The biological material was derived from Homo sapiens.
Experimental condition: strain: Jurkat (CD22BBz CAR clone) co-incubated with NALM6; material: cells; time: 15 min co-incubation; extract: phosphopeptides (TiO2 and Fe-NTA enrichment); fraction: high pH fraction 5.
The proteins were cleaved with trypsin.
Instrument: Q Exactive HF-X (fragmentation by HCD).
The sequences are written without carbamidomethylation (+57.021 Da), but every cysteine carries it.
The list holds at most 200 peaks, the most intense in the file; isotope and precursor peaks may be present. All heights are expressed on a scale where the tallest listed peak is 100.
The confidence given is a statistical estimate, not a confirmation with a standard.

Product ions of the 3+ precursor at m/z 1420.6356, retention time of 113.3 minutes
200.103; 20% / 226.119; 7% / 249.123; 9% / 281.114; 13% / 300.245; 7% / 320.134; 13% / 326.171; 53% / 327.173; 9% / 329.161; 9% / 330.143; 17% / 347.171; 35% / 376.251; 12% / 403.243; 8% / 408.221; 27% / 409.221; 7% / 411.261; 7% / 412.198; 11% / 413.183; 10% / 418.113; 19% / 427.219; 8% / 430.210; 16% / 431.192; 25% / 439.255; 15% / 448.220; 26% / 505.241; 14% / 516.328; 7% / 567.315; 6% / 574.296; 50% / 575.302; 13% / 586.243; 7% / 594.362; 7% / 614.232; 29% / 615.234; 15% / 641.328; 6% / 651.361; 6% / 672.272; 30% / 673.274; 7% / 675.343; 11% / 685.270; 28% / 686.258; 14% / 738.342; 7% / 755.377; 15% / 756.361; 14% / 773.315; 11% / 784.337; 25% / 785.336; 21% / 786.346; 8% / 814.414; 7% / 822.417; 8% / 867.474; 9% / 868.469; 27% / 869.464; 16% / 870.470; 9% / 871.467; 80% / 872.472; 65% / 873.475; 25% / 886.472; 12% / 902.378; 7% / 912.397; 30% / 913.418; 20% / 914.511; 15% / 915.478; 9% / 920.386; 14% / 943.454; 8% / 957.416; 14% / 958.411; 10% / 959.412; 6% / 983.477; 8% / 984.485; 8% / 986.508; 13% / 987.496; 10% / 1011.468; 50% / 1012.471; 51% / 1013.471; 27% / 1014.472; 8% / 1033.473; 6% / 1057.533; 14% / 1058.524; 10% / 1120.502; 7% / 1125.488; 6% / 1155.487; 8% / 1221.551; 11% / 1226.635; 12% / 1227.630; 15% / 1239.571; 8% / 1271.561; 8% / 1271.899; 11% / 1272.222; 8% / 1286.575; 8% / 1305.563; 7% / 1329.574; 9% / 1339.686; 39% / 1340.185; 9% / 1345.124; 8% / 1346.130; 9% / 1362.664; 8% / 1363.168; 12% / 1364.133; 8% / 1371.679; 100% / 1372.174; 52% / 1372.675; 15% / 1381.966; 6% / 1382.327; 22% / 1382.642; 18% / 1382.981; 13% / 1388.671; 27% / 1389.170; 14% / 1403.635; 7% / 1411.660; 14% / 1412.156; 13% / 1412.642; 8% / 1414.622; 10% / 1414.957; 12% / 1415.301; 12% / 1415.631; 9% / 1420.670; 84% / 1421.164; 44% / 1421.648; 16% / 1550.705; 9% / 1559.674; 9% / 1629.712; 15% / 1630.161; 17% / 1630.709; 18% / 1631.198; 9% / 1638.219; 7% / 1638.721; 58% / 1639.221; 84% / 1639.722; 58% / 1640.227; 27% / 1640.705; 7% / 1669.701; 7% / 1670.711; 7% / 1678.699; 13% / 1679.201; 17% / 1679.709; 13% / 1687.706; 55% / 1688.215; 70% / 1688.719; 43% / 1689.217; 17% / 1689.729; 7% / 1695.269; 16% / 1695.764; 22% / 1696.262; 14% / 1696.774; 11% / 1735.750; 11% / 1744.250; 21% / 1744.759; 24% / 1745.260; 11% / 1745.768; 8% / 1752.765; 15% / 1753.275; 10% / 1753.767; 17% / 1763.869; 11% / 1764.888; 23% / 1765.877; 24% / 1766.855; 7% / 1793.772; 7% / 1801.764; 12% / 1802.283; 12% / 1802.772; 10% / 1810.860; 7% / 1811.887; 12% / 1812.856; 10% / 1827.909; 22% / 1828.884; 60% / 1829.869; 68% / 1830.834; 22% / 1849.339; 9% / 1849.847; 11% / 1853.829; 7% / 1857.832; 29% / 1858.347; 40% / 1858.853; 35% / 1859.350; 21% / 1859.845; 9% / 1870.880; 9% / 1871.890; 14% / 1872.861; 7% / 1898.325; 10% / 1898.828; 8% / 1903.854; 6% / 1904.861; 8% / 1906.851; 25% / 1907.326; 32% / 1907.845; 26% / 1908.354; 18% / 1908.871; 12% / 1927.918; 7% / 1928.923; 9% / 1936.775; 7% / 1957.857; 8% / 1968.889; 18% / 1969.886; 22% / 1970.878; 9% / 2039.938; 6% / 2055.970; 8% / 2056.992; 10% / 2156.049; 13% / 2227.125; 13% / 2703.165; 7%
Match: QAFTPIDLPCGSADESPAGDR[Label:13C(6)]ECQTSLETSIFTPS[Phospho]PCK[Label:2H(4)] (probable)
Calculated monoisotopic mass: 4258.8779 Da; Precursor mass error: +1.6 ppm; Explained intensity: 38%; Cleavages seen: 16 of 37; Source protein: Hamartin (TSC1, Q92574); Residues: 550-587; Organism: Homo sapiens
Identified fragments: 200.103 -> b2, 226.119 -> int. PAG, 326.171 -> int. PID, 327.173 -> int. PID iso1, 329.161 -> b3-H2O, 330.143 -> b3-NH3, 347.171 -> b3, 408.221 -> y3, 409.221 -> y3 iso1, 427.219 -> int. TPID, 430.210 -> b4-H2O, 431.192 -> b4-NH3, 439.255 -> int. PIDL, 448.220 -> b4, 574.296 -> y5-H3PO4, 575.302 -> y5-H3PO4 iso1, 641.328 -> b6-NH3, 672.272 -> y5, 673.274 -> y5 iso1, 675.343 -> y6-H3PO4, 755.377 -> b7-H2O, 756.361 -> b7-NH3, 773.315 -> y6, 822.417 -> y7-H3PO4, 868.469 -> b8-H2O, 869.464 -> b8-H2O iso1, 870.470 -> b8-H2O iso2, 886.472 -> b8, 902.378 -> y7-H2O, 920.386 -> y7, 1033.473 -> y8, 1120.502 -> y9, 1221.551 -> y10, 1329.574 -> y23(2+), 1345.124 -> y24-H3PO4(2+), 1414.622 -> precursor-H2O(3+), 1414.957 -> precursor-H2O(3+) iso1, 1415.301 -> precursor-H2O(3+) iso2, 1415.631 -> precursor-H2O(3+) iso3, 1550.705 -> y13, 1630.161 -> y29-H2O(2+), 1638.721 -> y30-H3PO4(2+), 1639.221 -> y30-H3PO4(2+) iso1, 1639.722 -> y30-H3PO4(2+) iso2, 1640.227 -> y30-H3PO4(2+) iso3, 1678.699 -> y30-H2O(2+), 1679.201 -> y30-H2O(2+) iso1, 1679.709 -> y30-H2O(2+) iso2, 1687.706 -> y30(2+), 1688.215 -> y30(2+) iso1, 1688.719 -> y30(2+) iso2, 1689.217 -> y30(2+) iso3, 1695.269 -> y31-H3PO4(2+), 1695.764 -> y31-H3PO4(2+) iso1, 1696.262 -> y31-H3PO4(2+) iso2, 1696.774 -> y31-H3PO4(2+) iso3, 1735.750 -> b32-NH3(2+), 1744.250 -> y31(2+), 1744.759 -> y31(2+) iso1, 1745.260 -> y31(2+) iso2, 1745.768 -> y31(2+) iso3, 1752.765 -> y32-H3PO4(2+), 1753.275 -> y32-H3PO4(2+) iso1, 1753.767 -> y32-H3PO4(2+) iso2, 1801.764 -> y32(2+), 1849.339 -> y33-H2O(2+), 1849.847 -> y33-H2O(2+) iso1, 1857.832 -> b18, 1898.325 -> y34-NH3(2+), 1898.828 -> y34-NH3(2+) iso1, 1906.851 -> y34(2+)